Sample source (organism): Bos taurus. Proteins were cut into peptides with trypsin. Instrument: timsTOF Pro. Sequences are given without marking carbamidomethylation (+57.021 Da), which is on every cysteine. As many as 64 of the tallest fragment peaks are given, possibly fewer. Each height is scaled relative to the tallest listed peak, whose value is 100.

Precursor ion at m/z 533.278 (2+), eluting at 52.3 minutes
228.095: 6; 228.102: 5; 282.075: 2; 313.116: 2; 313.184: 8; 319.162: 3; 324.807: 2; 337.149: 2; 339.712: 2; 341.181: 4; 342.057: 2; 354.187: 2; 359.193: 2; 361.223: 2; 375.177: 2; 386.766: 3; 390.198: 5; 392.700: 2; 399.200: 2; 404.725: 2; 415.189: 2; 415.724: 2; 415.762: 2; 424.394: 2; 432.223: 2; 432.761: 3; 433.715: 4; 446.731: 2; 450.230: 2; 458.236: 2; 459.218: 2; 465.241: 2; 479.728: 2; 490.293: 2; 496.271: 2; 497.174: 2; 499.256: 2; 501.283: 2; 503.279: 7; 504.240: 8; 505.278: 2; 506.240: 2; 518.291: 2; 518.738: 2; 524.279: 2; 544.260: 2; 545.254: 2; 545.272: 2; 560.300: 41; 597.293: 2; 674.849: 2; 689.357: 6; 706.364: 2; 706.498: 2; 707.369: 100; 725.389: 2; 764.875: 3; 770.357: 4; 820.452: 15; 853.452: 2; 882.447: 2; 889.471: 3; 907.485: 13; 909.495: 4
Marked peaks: [(319.162, "y3 +DGK"), (390.198, "y4 +A"), (503.279, "y5 +L"), (560.300, "y6 +G"), (707.369, "y7 +F"), (354.187, "y7(2+)"), (820.452, "y8 +I"), (907.485, "y9 +S"), (359.193, "b4"), (689.357, "y7-H2O"), (889.471, "y9-H2O"), (228.095, "b3-H2O"), (341.181, "b4-H2O"), (545.272, "b6-H2O"), (524.279, "precursor-H2O(2+)")]
Assignment: GTSIFGLADGK
How sure: 0.99
Share of listed intensity explained: 64%
Backbone bonds with an ion: 7 of 10
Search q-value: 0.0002